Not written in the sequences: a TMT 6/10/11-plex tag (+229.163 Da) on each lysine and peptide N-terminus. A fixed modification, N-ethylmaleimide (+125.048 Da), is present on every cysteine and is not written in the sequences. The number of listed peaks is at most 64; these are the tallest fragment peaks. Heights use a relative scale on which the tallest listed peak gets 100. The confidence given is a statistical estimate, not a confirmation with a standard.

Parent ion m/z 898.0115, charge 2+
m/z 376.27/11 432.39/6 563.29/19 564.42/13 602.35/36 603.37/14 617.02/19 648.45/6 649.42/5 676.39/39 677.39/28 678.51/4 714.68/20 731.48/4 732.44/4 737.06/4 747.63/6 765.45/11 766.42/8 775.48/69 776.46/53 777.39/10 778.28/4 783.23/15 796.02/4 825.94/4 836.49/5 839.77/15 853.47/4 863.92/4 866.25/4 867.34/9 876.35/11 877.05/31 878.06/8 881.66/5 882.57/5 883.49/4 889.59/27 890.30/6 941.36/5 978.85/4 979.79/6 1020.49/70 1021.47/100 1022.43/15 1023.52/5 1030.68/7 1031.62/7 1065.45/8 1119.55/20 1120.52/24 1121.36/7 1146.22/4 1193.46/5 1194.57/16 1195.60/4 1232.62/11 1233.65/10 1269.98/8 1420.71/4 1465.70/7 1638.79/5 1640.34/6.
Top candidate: TTMIVPSAYPEK, firm, 99%
PTMs: only the fixed ones | Monoisotopic mass: 1794.0003 Da | Matched intensity: 39% | Backbone bonds with an ion: 8 of 11 | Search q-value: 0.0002 | Species: Mus musculus
Peak assignments: 376.27 [y1], 602.35 [y3], 765.45 [y4], 836.49 [y5], 1020.49 [y7], 1119.55 [y8], 1232.62 [y9], 617.02 [y9^2], 432.39 [b2], 563.29 [b3], 676.39 [b4], 775.48 [b5], 1030.68 [b8], 648.45 [a4], 603.37 [y3 iso1], 1233.65 [y9 iso1]

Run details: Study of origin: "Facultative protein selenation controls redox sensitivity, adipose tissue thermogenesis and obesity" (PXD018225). The sample material stems from Mus musculus. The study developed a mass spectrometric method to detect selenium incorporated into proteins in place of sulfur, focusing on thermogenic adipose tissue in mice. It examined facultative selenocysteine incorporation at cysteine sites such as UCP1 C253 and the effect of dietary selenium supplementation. Digestion: trypsin. Fragmentation by CID; spectra measured on LTQ Orbitrap Velos. Fragment masses are of low resolution, good to about 0.5 m/z.